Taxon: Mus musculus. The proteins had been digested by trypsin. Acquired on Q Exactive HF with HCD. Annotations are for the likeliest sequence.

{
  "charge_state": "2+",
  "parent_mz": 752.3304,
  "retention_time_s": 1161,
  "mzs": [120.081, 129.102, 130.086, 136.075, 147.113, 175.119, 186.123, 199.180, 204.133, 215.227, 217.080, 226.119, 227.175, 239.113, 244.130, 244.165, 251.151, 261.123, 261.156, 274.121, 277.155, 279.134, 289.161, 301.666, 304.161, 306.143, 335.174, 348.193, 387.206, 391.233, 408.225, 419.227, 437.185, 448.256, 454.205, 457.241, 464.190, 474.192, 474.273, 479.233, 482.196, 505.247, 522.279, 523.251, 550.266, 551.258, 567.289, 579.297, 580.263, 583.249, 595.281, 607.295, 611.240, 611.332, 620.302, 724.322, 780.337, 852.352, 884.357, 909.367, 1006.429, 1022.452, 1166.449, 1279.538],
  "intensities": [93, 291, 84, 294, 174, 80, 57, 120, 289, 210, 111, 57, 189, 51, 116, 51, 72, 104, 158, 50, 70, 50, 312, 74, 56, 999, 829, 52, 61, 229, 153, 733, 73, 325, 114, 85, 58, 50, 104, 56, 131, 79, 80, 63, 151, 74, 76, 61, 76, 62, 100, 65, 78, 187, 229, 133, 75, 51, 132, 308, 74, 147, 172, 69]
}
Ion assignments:
- y1 +K, 147.113
- y2 +N, 261.156
- y3 +F, 408.225
- y4 +D, 523.251
- y5 +P, 620.302
- y6 +C[Carbamidomethyl], 780.337
- b2 +TD, 217.080
- b4 +EQ, 474.192
- b5 +H, 611.240
- b6 +L, 724.322
- b7 +C[Carbamidomethyl], 884.357
- y1-H2O, 129.102
- y1-NH3, 130.086
- y2-NH3, 244.130
- y4-H2O, 505.247
- b8-H2O^2+, 482.196
- a5, 583.249
- imm. F, 120.081
Best match: TDEQHLC[Carbamidomethyl]PDFNK (0.99)
PTMs: carbamidomethylation on C7 | Elemental formula: C63H94N18O23S | Mass error: +0.2 ppm | Matched intensity: 23% | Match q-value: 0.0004 | Source protein: Mucin-2 (Fcgbpl1, E9PVG8) | Taxon: Mus musculus | Neutral mass: 1502.646 Da | Residues the ladder does not order: T1-D2, E3-Q4